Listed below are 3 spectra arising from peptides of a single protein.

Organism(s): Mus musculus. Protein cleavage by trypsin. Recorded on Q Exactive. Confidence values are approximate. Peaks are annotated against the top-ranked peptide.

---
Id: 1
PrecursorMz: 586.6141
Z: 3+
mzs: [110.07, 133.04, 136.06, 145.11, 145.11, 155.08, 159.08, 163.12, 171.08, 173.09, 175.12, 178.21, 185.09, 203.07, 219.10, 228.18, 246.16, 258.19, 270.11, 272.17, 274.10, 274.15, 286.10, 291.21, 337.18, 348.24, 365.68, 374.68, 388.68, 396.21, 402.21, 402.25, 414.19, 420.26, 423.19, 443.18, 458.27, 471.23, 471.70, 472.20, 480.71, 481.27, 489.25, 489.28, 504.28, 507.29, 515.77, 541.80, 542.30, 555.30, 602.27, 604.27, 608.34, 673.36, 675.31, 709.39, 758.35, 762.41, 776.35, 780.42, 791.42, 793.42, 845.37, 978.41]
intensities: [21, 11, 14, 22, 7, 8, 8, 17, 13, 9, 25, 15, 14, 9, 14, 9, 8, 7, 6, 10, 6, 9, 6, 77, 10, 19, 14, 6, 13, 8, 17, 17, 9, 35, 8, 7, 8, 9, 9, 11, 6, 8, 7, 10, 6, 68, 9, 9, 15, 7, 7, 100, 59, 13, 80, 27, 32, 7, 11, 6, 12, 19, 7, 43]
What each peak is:
- tag ion, 145.11
- int. AT-H2O, 155.08
- int. AT, 173.09
- int. SD, 203.07
- a1, 246.16
- int. SDA, 274.10
- b1, 274.15
- y1, 291.21
- b2, 402.21
- y2-H2O, 402.25
- y2, 420.26
- b3-H2O, 471.23
- b3, 489.25
- y3-H2O, 489.28
- y3, 507.29
- b4, 604.27
- y4, 608.34
- b5, 675.31
- y5, 709.39
- b6-H2O, 758.35
- y6-H2O, 762.41
- b6, 776.35
- y6, 780.42
- b7-H2O, 845.37
- b8, 978.41
Peptide call: [iTRAQ4plex]-EQSDATSDATTSEK[iTRAQ4plex]
Confidence: very strong, 99%

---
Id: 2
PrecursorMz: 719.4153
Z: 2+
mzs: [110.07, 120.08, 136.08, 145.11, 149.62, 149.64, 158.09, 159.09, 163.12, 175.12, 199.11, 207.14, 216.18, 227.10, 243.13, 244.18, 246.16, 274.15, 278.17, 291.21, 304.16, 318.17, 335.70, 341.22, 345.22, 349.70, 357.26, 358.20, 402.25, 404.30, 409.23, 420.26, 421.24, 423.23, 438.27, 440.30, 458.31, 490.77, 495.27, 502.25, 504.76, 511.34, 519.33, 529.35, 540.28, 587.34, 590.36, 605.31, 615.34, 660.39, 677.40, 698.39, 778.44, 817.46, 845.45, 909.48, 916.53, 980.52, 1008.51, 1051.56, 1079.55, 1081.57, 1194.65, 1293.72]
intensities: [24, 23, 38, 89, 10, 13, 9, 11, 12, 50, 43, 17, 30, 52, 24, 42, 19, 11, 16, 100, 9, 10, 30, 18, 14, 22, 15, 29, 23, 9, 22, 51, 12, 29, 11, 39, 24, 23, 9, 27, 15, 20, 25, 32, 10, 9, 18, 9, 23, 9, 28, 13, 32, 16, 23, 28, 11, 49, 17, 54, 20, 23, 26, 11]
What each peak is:
- tag ion, 145.11
- a1, 216.18
- b1, 244.18
- y1, 291.21
- b2, 357.26
- y2-H2O, 402.25
- y2, 420.26
- b3-H2O, 440.30
- b3, 458.31
- y8 2+, 490.77
- b4-H2O, 511.34
- y3, 519.33
- b4, 529.35
- y4, 590.36
- b5, 660.39
- y5, 677.40
- y6, 778.44
- y7, 909.48
- y8, 980.52
- y9, 1081.57
- y10, 1194.65
Peptide call: [iTRAQ4plex]-VLTAMTSAVEK[iTRAQ4plex]
Confidence: very strong, 99%

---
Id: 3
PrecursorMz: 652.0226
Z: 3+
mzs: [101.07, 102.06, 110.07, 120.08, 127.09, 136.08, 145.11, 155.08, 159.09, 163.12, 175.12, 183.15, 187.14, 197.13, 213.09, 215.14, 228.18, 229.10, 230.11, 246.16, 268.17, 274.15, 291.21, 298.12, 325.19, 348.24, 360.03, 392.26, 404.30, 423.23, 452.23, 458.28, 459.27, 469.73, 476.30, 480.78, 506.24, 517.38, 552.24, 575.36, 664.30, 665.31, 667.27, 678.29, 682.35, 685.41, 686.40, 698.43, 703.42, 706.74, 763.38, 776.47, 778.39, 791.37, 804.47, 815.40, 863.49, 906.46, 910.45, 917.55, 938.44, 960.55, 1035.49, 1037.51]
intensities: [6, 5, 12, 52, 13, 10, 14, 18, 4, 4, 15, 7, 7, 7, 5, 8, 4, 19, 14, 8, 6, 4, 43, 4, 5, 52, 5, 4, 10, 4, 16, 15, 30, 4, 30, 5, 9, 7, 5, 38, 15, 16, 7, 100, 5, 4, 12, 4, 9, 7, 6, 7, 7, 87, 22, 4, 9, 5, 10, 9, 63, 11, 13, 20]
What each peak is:
- imm Q, 101.07
- imm E, 102.06
- imm F, 120.08
- tag ion, 145.11
- int. LT-CO, 187.14
- int. LT-H2O, 197.13
- int. LT, 215.14
- int. TQ, 230.11
- b1, 246.16
- y1, 291.21
- y2, 348.24
- y3-H2O, 458.28
- y3-NH3, 459.27
- y3, 476.30
- b3, 506.24
- y4, 575.36
- b5, 678.29
- y5-NH3, 686.40
- y5, 703.42
- a6, 763.38
- b6, 791.37
- y6, 804.47
- a7, 910.45
- y7, 917.55
- b7, 938.44
- b8, 1037.51
Peptide call: [iTRAQ4plex]-TMEGDIFVLTQVQGK[iTRAQ4plex]
Confidence: very strong, 99%

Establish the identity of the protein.
Uncharacterized protein C12orf60 homolog (Q810N5).

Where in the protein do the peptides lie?
VLTAMTSAVEK (90-100), EQSDATSDATTSEK (162-175), TMEGDIFVLTQVQGK (233-247).

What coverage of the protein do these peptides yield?
They cover 16% of the protein, 40 of its 247 residues.